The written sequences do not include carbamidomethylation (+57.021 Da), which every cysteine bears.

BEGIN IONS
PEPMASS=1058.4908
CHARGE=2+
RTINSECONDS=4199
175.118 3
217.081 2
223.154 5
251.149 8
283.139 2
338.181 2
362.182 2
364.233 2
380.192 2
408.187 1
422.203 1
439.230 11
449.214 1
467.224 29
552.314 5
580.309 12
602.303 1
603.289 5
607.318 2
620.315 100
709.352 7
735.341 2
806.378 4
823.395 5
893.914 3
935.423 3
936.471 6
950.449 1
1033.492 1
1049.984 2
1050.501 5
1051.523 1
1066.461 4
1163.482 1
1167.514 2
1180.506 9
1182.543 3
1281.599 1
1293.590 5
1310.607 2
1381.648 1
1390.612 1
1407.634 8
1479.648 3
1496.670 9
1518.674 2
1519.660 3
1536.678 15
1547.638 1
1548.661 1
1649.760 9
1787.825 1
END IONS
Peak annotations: 175.118 y1 +R, 338.181 y2 +Y, 620.315 y5 +PGQ, 735.341 y6 +D, 806.378 y7 +A, 935.423 y8 +E, 1066.461 y9 +M, 1180.506 y10 +N, 1293.590 y11 +L, 1407.634 y12 +N, 1536.678 y13 +E, 1649.760 y14 +I, 893.914 y15++ +H, 950.449 y16++ +L, 217.081 b2 +SE, 467.224 b4 +LH, 580.309 b5 +I, 709.352 b6 +E, 823.395 b7 +N, 936.471 b8 +L, 1310.607 b11 +NME, 1381.648 b12 +A, 1496.670 b13 +D, 603.289 y5-NH3, 1163.482 y10-NH3, 1390.612 y12-NH3, 1518.674 y13-H2O, 1519.660 y13-NH3, 449.214 b4-H2O, 1033.492 b9-NH3, 1479.648 b13-NH3, 439.230 a4, 552.314 a5, 1049.984 p-NH3++, 223.154 int LH-CO, 251.149 int LH, 283.139 int PGQ, 362.182 int ELH-H2O, 364.233 int LHI, 380.192 int ELH
Interpretation: SELHIENLNMEADPGQYR, confident, 99%
Mods: none
Molecular formula: C89H138N26O32S
Theoretical neutral mass: 2114.9691 Da
Mass error: -1.0 ppm
Bonds covered: 14 of 17
Protein's organism: Homo sapiens
Observed mass: 2114.967 Da

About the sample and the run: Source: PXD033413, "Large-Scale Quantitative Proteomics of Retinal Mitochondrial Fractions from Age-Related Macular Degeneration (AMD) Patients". The material is from Homo sapiens. Experimental condition: material: retinal pigment epithelium, organelle-enriched fraction; clinical group: early AMD (Minnesota Grading System stage 2). Proteins were subjected to digestion with trypsin. Acquired on Orbitrap Fusion Lumos.